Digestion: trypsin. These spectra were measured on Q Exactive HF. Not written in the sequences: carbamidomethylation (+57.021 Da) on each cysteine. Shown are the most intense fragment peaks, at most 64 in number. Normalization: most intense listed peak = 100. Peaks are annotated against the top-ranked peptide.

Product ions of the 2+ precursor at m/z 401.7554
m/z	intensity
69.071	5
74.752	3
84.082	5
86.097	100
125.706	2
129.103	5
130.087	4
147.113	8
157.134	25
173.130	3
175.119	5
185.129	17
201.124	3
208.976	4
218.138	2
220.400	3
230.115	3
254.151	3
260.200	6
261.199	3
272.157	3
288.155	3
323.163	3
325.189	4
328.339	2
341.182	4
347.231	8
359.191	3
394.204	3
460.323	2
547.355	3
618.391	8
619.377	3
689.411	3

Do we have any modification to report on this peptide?
Nope.

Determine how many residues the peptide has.
The peptide is 8 residues long.

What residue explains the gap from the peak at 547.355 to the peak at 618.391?
Observed difference: 71.036. Matching residue: alanine (A). Residue mass: 71.037.

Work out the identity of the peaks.
147.113 y1 +K, 260.200 y2 +L, 347.231 y3 +S, 460.323 y4 +L, 547.355 y5 +S, 618.391 y6 +A, 689.411 y7 +A, 185.129 b2 +IA, 129.103 y1-H2O, 130.087 y1-NH3, 325.189 b4-H2O, 157.134 a2, 173.130 int SL-CO, 201.124 int SL, 230.115 int AAS, 288.155 int SLS, 84.082 Imm-K-NH3, 86.097 Imm-L/I

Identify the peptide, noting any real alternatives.
IAASLSLK
Assignment confidence: near certain, 99%
Alternative assignments: -

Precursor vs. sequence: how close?
By calculation the m/z is 401.7553, which means an error of +0.3 ppm.

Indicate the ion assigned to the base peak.
m/z: 86.097 | Ion: Imm-L/I | Description: the immonium ion of leucine or isoleucine